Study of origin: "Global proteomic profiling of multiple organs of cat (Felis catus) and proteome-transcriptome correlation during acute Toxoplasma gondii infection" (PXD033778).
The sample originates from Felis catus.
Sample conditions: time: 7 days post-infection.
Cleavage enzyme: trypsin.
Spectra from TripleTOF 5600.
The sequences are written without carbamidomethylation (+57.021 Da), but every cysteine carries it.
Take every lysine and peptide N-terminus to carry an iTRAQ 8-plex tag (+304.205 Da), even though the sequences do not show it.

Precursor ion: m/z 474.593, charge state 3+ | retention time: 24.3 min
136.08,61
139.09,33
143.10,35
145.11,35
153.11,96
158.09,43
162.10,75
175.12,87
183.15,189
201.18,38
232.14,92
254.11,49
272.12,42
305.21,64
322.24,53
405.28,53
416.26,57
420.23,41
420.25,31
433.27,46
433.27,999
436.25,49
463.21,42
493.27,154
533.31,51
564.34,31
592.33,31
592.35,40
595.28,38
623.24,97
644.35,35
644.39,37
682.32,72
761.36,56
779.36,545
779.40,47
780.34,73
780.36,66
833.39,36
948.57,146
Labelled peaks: 175.12: y1; 232.14: y2; 595.28: y5; 682.32: y6; 779.36: y7; 433.27: b1; 158.09: y1-NH3; 761.36: y7-H2O; 405.28: a1; 254.11: internal PSS-H2O; 272.12: internal PSS; 305.21: whole tag
Peptide matches:
* QPLPSSFEGR, near certain
Formula: C56[13C]7H100N17[15N]O19 | Monoisotopic mass: 1420.7617 Da | Intensity explained: 55% | Bonds covered: 6 of 9 | Order not shown by the fragments: P2-L3, S6-E8